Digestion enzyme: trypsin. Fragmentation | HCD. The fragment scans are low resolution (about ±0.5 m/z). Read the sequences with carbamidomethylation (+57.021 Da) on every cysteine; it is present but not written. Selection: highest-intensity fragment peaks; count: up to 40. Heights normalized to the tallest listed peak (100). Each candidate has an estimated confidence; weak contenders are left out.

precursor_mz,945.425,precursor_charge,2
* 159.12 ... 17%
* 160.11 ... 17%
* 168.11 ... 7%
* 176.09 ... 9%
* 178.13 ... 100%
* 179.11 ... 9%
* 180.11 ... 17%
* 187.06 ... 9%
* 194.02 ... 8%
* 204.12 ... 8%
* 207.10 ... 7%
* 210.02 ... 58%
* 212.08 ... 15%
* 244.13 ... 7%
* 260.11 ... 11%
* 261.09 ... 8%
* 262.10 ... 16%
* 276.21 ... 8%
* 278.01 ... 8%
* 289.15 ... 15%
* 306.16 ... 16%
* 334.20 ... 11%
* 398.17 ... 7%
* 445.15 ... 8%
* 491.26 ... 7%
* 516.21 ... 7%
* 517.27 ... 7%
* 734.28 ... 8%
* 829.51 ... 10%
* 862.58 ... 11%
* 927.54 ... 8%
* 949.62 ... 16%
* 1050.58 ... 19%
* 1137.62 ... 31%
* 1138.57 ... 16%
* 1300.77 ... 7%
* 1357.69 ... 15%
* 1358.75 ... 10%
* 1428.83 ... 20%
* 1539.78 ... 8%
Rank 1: WFQAGYSTSGANEAGTSR
How sure: 99%
Next best: none in contention
Monoisotopic mass: 1888.8340 Da; Cleavages seen: 11 of 17; Neutral mass: 1888.835 Da; Specificity: one end was not made by the enzyme
Annotation: y2-H2O = 244.13; y2 = 262.10; a2 = 306.16; b2 = 334.20; b3-NH3 = 445.15; y5 = 491.26; b4-NH3 = 516.21; y7 = 734.28; y9 = 862.58; y10 = 949.62; y11 = 1050.58; y12 = 1137.62; y13 = 1300.77; y14 = 1357.69; y14 isotope = 1358.75; y15 = 1428.83; y16-NH3 = 1539.78